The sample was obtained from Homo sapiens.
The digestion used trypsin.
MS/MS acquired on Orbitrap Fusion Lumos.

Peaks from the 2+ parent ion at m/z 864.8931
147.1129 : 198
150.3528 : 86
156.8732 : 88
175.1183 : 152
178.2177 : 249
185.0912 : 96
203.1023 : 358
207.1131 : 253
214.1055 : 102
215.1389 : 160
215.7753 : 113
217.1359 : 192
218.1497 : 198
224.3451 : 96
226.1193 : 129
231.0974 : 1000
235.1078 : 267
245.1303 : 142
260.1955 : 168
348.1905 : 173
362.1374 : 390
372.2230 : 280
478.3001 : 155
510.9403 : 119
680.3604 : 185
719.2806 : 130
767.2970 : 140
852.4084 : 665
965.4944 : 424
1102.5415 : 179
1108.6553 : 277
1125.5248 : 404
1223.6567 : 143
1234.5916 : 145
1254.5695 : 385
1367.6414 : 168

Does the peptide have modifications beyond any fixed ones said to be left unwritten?
Yes, the peptide is modified: carbamidomethylation on C6.

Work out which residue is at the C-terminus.
K (lysine).

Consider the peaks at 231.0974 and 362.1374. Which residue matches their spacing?
Gap of 131.0400 observed, consistent with residue mass 131.0405 for methionine (M).

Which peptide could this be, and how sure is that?
TEMLEC[+57.0215]LGDSDFLAK
Confidence in the match: confident

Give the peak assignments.
231.10 -> b2 | 852.41 -> y8 | 965.49 -> y9 | 1125.52 -> y10 | 362.14 -> b3 | 1254.57 -> y11 | 203.10 -> a2 | 147.11 -> y1 | 218.15 -> y2 | 217.14 -> int(ML-CO) | 680.36 -> y6 | 1367.64 -> y12 | 478.30 -> y4 | 245.13 -> int(ML)

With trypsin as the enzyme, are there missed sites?
None.